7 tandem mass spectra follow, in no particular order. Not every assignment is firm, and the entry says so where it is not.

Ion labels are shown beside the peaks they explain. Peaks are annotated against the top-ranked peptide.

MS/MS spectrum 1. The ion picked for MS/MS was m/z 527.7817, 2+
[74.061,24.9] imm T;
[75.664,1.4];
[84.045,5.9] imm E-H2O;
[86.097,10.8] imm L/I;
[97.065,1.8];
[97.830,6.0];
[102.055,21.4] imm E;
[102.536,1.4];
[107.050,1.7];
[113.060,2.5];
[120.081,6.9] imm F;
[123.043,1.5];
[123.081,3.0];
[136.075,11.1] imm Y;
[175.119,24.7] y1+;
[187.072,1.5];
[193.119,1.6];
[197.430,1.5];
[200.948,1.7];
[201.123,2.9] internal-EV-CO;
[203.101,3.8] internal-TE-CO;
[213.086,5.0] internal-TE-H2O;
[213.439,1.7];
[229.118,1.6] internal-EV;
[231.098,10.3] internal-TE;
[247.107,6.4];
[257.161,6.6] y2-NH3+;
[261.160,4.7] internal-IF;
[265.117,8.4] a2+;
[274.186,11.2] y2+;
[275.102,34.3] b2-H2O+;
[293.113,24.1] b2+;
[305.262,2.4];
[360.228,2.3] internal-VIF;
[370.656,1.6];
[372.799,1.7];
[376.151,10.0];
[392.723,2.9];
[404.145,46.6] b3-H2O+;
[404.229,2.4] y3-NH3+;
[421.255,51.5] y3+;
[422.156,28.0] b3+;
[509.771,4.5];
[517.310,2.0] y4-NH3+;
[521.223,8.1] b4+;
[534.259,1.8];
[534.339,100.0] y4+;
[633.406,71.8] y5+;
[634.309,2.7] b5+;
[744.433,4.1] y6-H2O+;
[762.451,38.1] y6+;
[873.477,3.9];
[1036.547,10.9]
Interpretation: [Formyl]-YTEVIFVR, probability 35%; [Formyl]-YTEVLFVR, probability 35%; YT[Formyl]EVIFVR, probability 15%
Precursor neutral mass: 1053.549 Da

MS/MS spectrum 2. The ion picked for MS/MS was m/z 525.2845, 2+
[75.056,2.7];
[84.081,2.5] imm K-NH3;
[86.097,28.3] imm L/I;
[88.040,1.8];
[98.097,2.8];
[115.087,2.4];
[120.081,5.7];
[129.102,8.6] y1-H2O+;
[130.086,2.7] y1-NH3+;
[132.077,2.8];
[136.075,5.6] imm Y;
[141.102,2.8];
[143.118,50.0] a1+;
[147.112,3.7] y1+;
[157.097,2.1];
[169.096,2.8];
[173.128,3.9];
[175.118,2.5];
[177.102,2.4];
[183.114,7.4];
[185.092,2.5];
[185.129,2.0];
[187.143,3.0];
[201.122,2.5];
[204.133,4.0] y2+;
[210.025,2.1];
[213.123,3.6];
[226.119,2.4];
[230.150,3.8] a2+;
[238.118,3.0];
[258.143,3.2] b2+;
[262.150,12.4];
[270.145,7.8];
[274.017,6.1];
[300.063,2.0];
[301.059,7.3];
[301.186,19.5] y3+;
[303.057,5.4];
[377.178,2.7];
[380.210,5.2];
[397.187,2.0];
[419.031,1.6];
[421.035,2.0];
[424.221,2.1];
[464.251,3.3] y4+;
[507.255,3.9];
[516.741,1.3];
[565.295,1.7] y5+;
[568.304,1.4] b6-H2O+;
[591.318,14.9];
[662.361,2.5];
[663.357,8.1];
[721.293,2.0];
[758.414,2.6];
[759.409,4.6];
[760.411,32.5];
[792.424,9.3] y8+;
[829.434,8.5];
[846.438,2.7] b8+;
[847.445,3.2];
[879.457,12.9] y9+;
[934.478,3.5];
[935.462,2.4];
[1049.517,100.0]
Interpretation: [Carbamidomethyl]-ISGAVTYPGK, probability 75%
Precursor neutral mass: 1048.554 Da

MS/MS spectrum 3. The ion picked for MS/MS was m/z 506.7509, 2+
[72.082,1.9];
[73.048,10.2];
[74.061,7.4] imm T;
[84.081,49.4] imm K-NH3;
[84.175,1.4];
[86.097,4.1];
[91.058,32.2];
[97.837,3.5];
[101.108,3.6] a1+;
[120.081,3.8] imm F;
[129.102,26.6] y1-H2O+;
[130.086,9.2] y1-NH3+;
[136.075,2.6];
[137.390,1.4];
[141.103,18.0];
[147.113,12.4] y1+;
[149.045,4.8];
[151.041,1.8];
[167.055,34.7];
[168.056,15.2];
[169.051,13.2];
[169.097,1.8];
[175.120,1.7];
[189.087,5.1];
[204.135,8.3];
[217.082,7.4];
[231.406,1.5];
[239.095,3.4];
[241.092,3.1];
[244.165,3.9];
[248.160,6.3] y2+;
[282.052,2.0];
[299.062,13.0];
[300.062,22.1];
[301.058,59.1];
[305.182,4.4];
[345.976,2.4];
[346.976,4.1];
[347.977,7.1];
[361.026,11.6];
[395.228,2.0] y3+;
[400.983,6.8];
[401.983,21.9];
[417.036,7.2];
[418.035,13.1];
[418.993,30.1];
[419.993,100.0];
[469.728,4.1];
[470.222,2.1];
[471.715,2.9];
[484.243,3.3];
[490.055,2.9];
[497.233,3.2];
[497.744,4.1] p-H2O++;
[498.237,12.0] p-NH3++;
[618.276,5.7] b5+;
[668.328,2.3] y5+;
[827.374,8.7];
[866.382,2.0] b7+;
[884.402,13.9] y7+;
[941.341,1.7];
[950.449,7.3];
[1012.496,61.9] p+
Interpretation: KSETD[Carbamidomethyl]FTK, probability 35%
Precursor neutral mass: 1011.487 Da

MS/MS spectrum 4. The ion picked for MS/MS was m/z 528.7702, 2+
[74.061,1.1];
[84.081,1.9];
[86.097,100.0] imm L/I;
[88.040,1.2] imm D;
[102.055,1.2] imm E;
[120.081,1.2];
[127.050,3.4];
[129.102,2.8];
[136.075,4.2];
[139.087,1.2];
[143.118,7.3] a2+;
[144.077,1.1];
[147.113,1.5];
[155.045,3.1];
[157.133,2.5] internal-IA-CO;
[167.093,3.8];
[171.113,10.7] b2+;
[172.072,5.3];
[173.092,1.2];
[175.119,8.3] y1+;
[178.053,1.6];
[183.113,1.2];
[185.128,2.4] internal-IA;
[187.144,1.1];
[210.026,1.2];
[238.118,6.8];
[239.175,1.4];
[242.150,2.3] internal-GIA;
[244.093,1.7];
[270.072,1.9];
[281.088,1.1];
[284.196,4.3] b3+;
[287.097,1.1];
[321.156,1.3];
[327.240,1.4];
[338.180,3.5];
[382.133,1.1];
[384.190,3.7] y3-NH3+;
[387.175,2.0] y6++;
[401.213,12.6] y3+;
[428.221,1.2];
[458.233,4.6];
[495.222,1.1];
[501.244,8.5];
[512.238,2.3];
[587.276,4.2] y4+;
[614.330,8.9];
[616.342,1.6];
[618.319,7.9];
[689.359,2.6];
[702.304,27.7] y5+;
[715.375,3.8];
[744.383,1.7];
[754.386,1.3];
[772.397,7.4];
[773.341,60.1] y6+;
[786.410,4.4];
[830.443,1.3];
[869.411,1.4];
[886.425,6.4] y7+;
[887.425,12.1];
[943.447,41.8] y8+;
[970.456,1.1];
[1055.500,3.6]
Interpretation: IGIADE[Carbamidomethyl]PER, probability 70%
Precursor neutral mass: 1055.526 Da

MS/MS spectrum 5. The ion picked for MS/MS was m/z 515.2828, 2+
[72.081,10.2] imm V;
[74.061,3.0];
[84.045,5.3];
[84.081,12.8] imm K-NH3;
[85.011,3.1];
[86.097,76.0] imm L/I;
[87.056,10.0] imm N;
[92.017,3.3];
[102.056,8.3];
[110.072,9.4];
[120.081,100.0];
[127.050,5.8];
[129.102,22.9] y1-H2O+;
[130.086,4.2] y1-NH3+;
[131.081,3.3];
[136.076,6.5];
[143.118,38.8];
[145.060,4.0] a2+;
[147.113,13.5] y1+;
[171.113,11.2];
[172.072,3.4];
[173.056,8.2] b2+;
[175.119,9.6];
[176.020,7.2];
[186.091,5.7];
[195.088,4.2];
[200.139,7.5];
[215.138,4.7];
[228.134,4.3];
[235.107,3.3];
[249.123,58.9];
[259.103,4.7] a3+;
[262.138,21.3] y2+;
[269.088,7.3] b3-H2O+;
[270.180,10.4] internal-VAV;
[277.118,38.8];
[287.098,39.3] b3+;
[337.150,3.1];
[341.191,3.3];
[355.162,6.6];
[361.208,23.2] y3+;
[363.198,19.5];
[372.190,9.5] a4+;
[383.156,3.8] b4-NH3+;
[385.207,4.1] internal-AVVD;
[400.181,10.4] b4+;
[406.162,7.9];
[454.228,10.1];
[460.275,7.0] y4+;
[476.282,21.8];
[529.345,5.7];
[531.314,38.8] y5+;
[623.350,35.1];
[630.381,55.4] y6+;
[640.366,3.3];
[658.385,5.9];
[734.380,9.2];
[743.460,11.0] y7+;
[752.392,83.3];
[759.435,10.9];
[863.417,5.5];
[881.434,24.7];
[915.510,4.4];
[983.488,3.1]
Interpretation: N[Deamidated]GNIVAVVDK, probability 65%; NGN[Deamidated]IVAVVDK, probability 30%
Precursor neutral mass: 1028.551 Da

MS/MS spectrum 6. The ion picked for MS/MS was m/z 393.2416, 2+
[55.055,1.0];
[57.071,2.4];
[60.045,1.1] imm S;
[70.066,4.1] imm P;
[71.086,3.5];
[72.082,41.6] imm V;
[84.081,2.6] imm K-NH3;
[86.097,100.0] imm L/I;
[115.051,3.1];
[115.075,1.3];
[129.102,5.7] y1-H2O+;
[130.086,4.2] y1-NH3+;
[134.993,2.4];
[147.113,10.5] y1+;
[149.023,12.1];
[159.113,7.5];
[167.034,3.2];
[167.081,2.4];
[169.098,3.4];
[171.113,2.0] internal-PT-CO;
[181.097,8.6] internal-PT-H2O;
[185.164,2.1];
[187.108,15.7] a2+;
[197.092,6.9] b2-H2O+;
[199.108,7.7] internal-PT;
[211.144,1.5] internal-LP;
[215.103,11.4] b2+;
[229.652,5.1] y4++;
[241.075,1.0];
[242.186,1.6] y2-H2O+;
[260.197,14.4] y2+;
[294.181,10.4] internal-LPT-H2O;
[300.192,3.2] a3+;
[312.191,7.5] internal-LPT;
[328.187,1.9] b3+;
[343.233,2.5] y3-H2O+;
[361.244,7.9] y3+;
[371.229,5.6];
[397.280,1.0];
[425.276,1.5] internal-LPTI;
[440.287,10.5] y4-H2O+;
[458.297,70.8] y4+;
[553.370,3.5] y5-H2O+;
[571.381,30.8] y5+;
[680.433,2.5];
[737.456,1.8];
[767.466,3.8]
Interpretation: [Formyl]-SVLPTIK, probability 70%; S[Formyl]VLPTIK, probability 20%
Precursor neutral mass: 784.469 Da

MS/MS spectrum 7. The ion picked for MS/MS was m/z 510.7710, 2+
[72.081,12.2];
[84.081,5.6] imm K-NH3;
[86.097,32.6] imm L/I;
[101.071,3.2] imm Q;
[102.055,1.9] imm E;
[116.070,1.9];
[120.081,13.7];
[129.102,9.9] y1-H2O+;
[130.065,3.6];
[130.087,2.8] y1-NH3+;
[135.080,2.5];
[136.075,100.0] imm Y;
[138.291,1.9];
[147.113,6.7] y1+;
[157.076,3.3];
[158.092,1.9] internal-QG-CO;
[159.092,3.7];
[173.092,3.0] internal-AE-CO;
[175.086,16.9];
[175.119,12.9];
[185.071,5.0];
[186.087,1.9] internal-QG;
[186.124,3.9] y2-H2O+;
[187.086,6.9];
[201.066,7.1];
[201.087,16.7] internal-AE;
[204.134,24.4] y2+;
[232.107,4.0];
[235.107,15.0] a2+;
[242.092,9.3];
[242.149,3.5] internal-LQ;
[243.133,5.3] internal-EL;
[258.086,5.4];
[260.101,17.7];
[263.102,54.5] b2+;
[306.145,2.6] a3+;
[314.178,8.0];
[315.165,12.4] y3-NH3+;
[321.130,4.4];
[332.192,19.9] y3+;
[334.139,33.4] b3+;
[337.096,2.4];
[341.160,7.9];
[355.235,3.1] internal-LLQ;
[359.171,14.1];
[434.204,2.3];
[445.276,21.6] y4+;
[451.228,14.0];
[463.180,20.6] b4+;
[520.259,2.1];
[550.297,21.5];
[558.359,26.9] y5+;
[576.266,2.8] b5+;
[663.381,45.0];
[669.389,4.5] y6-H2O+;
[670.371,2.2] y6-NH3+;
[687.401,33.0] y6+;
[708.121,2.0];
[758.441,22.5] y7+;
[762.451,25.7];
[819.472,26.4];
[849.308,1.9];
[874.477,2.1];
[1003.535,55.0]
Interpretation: [Formyl]-AYAELLQGK, probability 90%
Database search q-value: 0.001
Precursor neutral mass: 1019.527 Da

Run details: The sample material stems from Flavobacterium johnsoniae. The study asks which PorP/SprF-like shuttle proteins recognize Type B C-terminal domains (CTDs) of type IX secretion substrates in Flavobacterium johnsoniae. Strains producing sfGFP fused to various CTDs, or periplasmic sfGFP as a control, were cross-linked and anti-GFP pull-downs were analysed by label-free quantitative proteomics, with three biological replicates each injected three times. Enzymatic digestion was performed using trypsin. Run on Q Exactive Plus. Charge deconvolution was applied to those fragments whose charge was readable.